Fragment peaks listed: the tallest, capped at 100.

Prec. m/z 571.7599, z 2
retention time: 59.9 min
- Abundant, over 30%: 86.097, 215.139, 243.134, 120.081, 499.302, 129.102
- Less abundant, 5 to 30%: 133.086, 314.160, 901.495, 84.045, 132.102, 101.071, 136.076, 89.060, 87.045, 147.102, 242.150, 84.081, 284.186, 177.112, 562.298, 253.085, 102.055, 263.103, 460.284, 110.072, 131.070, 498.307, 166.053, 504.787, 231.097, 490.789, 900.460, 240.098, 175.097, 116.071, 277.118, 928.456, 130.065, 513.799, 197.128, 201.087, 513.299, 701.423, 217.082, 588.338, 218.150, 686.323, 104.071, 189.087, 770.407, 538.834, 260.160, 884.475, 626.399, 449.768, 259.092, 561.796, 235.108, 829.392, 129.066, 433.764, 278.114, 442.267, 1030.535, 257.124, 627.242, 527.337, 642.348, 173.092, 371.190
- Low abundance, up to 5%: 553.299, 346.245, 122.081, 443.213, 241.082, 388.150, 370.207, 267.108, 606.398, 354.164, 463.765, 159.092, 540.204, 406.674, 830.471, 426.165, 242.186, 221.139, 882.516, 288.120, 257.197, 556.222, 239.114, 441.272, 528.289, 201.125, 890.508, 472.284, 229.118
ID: FDYNSQQQL
Match confidence: 99%
Modifications: none | Chemical formula: C50H71N13O18 | Theoretical neutral mass: 1141.5040 Da | Precursor error: +1.1 ppm | Neutral mass: 1141.505 Da | Stretches of unproven order: F1-D2
Peak identities:
84.045 → Imm-Q-17
86.097 → Imm-L/I
101.071 → Imm-Q
120.081 → Imm-F
132.102 → y1
136.076 → Imm-Y
235.108 → a2
242.150 → y2-18
243.134 → y2-17
260.160 → y2
263.103 → b2
370.207 → y3-18
371.190 → y3-17
426.165 → b3
540.204 → b4
627.242 → b5
Another precursor seems to contribute: LEAEIKEAQL, charge 2, m/z 572.32; its peaks: b4 443.213, y5 588.338, y6 701.423, b8 884.475, y8 901.495, y9 1030.535

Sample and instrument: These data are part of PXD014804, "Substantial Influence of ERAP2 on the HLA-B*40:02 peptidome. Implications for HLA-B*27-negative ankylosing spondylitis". Sample source (organism): Homo sapiens. The sample: strain: HMy2.C1R transfected with HLA-B*40:02; material: B lymphoblastoid cells; extract: HLA class I-bound peptides (W6/32 immunoaffinity, acid elution). The samples were not digested with a protease. Spectra were acquired by HCD fragmentation; the instrument was Q Exactive.